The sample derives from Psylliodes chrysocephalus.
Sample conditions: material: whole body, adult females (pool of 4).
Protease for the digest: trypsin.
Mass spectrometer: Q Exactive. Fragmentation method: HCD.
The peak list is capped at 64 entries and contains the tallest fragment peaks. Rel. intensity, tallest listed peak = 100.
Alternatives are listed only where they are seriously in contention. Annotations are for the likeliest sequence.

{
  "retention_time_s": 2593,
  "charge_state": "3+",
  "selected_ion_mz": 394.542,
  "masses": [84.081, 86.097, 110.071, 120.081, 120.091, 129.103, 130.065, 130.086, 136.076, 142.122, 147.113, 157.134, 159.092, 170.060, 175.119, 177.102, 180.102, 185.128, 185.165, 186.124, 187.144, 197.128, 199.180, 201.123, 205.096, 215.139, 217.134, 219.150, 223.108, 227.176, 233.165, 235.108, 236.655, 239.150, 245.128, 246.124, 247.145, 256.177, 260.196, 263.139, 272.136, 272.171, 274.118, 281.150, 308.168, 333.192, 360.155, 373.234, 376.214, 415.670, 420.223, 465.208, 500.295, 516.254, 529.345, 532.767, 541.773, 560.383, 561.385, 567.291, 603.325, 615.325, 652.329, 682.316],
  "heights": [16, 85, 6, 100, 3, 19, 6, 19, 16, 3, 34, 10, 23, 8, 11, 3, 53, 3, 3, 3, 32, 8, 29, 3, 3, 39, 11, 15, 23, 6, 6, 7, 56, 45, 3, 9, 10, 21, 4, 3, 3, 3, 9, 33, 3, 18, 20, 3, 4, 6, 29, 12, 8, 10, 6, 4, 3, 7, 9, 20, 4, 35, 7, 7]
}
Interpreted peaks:
  147.11 y1
  333.19 y2
  420.22 y3
  567.29 y4
  682.32 y5
  541.77 y8^2
  256.18 b2
  500.30 b4
  615.33 b5
  308.17 b5^2
  129.10 y1-H2O
  130.09 y1-NH3
  532.77 y8-H2O^2
  239.15 b2-NH3
  120.08 b2-NH3^2
  360.16 PFD internal
  516.25 RPFD internal
  84.08 K-NH3 immonium
  159.09 W immonium
Top candidate: VRPFDFSWK (confidence 99%)
Formula: C58H80N14O13
Calculated monoisotopic mass: 1180.6029 Da
Backbone bonds with an ion: 7 of 8
Protein match: Serpin domain-containing protein (PSYICH_LOCUS5974, A0A9P0CSX8)
Precursor neutral mass: 1180.604 Da
Residues whose order the peaks leave open: P3-F4